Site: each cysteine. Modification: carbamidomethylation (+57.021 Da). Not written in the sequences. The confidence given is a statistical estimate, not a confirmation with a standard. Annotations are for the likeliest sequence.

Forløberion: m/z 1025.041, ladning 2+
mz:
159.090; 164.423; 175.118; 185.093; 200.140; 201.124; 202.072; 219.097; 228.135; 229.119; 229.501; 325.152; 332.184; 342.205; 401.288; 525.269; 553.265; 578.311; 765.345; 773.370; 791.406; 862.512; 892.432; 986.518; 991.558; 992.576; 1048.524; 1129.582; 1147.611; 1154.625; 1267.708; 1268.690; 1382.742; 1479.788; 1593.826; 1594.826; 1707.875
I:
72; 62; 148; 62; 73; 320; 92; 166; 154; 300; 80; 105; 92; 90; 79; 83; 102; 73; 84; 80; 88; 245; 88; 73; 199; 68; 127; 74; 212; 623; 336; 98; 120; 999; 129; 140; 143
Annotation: 175.118 -> y1 +R; 401.288 -> y3 +LI; 862.512 -> y7; 991.558 -> y8 +E; 1154.625 -> y9 +Y; 1267.708 -> y10 +I; 1382.742 -> y11 +D; 1479.788 -> y12 +P; 1593.826 -> y13 +N; 1707.875 -> y14 +N; 229.119 -> b2 +DI; 342.205 -> b3 +L; 553.265 -> b5-NH3; 765.345 -> b7-NH3; 201.124 -> a2; 200.140 -> int(LN-CO); 228.135 -> int(LN); 1594.826 -> y13 iso1
Candidates:
#1 DILNNPDIYESFNLLIR (secure, 99%)
Matched intensity: 70% | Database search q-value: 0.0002 | Stretches of unproven order: D1-I2, S11-L14

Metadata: Conditions of this sample: organism: Plasmodium falciparum; strain: NF54; extract: streptavidin pull-down of biotinylated proteins; method: nanoLC-MS/MS Orbitrap Exploris 480 DDA positive mode. Proteins were proteolysed with trypsin. Fragmentation used: HCD.